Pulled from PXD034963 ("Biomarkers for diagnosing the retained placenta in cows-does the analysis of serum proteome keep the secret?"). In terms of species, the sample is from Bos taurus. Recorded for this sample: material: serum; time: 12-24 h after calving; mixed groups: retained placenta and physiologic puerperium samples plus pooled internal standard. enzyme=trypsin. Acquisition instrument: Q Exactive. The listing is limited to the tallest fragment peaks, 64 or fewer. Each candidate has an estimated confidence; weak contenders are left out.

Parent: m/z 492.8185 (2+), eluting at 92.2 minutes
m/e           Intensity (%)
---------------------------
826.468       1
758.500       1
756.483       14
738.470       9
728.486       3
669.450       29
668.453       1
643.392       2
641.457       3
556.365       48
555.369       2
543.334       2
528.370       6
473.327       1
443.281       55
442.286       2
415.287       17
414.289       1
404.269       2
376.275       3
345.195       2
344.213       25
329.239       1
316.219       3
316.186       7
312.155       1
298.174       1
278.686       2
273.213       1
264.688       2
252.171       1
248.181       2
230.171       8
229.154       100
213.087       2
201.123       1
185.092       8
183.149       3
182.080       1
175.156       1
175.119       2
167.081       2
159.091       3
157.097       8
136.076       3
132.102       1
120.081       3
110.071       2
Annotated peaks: 132.102 = y1 +L, 229.154 = y2 +P, 316.186 = y3 +S, 344.213 = b1 +[TMT6plex]-N, 443.281 = b2 +V, 556.365 = b3 +I, 669.450 = b4 +L, 756.483 = b5 +S, 298.174 = y3-H2O, 738.470 = b5-H2O, 316.219 = a1, 415.287 = a2, 528.370 = a3, 641.457 = a4, 728.486 = a5, 157.097 = SP-CO internal, 167.081 = SP-H2O internal, 185.092 = SP internal, 201.123 = LS internal, 230.171 = intact tag
Potential peptides:
* [TMT6plex]-NVILSPL [50%]
* [TMT6plex]-NVLLSPL [50%]